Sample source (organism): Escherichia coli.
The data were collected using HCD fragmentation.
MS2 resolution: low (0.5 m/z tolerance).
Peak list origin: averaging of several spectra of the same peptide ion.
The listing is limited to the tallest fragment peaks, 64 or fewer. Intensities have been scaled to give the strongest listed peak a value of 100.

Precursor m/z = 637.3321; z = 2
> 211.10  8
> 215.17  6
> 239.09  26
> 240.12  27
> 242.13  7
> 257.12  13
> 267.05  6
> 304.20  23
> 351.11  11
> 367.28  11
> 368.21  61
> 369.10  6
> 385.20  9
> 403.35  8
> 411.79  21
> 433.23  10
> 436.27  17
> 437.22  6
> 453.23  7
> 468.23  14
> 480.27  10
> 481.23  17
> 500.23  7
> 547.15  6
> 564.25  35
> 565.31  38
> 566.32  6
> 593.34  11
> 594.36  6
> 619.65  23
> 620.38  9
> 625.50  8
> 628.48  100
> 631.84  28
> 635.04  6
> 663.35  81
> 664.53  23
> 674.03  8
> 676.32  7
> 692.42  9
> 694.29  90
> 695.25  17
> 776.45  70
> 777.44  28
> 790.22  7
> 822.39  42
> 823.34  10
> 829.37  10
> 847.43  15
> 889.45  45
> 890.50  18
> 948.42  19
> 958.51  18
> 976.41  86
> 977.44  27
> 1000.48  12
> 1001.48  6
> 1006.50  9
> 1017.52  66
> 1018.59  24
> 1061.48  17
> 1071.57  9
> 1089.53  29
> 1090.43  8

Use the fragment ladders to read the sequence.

Precursor record: m/z 637.3321 | charge 2+ | neutral mass 1272.650 Da.

Here is the y series, read from the C-terminus and starting from water plus a proton (19.018):
y2 304.20: +285.18 = a gap consistent with E + R, or V + W
y3 433.23: +129.03 = E
y4 564.25: +131.02 = M
y5 663.35: +99.10 = V
y6 776.45: +113.10 = L/I
y7 889.45: +113.00 = L/I
y8 1017.52: +128.07 = K/Q
How far from the last y ion to MH+? 256.14 = possibly K/Q + K/Q

b series read N-terminus first; origin at a proton (1.007):
b2 257.12: +256.11 = possibly K/Q + K/Q
b3 385.20: +128.08 = K/Q

From these steps alone: [256.11 Da](K/Q)LLVME[285.18 Da]. Leu and Ile weigh the same, so both are written L.

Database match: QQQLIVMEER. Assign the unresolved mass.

QQ weighs 256.117, for the gap of 256.11.
ER weighs 285.144, for the gap of 285.18.
Calculated mass 1272.650 Da; observed 1272.650 Da.

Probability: 0.99
Peak labels: b2-H2O 239.09 | b2-NH3 240.12 | b2 257.12 | y2 304.20 | b3-H2O 367.28 | b3-NH3 368.21 | b3-NH3 isotope 369.10 | b3 385.20 | y3 433.23 | b4-H2O 480.27 | b4-NH3 481.23 | y4-NH3 547.15 | y4 564.25 | b5-H2O 593.34 | precursor-H2O(2+) 628.48 | y5 663.35 | y5 isotope 664.53 | b6-H2O 692.42 | y6 776.45 | y6 isotope 777.44 | y7 889.45 | y7 isotope 890.50 | y8 1017.52 | y8 isotope 1018.59 | a9 1071.57